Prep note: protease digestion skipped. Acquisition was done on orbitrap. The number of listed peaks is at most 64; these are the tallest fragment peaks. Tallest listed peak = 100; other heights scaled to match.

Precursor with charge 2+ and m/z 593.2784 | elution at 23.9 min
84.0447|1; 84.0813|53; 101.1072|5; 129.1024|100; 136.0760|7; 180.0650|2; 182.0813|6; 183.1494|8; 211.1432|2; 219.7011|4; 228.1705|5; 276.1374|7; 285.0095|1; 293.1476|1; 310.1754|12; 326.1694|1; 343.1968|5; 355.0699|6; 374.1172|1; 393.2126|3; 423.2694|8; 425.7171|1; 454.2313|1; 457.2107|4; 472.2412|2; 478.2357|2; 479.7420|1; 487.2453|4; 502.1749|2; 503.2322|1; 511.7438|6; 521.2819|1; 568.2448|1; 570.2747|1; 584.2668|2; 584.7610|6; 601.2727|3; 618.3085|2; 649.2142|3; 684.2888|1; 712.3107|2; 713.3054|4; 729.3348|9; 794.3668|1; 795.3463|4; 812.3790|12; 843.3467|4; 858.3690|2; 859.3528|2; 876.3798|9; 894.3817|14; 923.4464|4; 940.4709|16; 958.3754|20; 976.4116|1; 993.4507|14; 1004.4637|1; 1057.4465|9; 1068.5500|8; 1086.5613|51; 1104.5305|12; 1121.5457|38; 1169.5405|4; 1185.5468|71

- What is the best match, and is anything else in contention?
  KVDEEQM[+15.9949]KY
Certainty: 99%

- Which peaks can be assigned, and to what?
  y1	182.0813
y2	310.1754
y3	457.2107
y6	843.3467
y7	958.3754
y8	1057.4465
b2	228.1705
b3	343.1968
b4	472.2412
b5	601.2727
b6	729.3348
b7	876.3798
b8	1004.4637
y2-NH3	293.1476
y3-CH4SO	393.2126
y4-NH3	568.2448
y7-CH4SO	894.3817
y8-CH4SO	993.4507
b2-NH3	211.1432
b3-NH3	326.1694
b4-H2O	454.2313
b6-NH3	712.3107
b7-CH4SO	812.3790
b7-H2O	858.3690
b7-NH3	859.3528
b8-CH4SO	940.4709
a1	101.1072
p-H2O^2	584.2668
p-NH3^2	584.7610
p	1185.5468
internal-DEE	374.1172
internal-DEEQ	502.1749
imm(E-H2O)	84.0447
imm(K-NH3)	84.0813
imm(Y)	136.0760

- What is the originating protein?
  X-ray repair cross-complementing protein 5 (XRCC5, P13010), residues 325 to 333.

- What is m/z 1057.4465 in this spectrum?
  m/z 1057.4465 is identified as y8, representing the last 8 residues (VDEEQMKY), charge 1+.

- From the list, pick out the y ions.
  y1, y2, y3, y6, y7 and y8.

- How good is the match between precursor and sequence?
  The calculated value is m/z 593.2764, and the resulting error is +3.3 ppm.